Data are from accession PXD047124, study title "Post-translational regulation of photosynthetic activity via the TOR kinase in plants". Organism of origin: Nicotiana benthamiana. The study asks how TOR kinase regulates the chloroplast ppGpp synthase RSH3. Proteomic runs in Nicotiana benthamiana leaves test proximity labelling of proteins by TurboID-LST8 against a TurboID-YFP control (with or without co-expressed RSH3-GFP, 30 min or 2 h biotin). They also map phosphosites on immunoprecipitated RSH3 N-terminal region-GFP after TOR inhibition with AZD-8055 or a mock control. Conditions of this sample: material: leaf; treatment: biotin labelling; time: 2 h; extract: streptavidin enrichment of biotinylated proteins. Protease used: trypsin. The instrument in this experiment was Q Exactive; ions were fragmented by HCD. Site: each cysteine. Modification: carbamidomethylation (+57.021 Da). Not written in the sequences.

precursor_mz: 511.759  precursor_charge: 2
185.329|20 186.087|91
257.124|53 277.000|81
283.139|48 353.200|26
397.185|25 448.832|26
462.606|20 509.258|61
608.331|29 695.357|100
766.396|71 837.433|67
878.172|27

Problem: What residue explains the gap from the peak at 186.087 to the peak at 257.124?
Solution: The gap equals 71.037 and corresponds to alanine (A), which has a residue mass of 71.037.

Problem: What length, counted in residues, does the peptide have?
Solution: 11 amino acid residues.

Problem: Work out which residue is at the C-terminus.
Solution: Lysine (K).

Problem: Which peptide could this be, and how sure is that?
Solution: ANAASVSTSSK
Assignment confidence: 99%

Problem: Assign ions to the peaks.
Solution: 509.258 -> y5 | 608.331 -> y6 | 695.357 -> y7 | 766.396 -> y8 | 837.433 -> y9 | 186.087 -> b2 | 257.124 -> b3 | 397.185 -> b5-H2O

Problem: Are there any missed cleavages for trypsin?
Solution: It has none.

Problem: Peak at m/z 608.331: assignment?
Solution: The identity of the m/z 608.331 peak is y6: the last 6 residues (VSTSSK), charge 1+.

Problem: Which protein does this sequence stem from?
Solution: Uncharacterized protein LOC104210274 (LOC104210274, A0A1U7V5C6, Nicotiana sylvestris), residues 2 to 12; it is shared, with other genes numbering 1.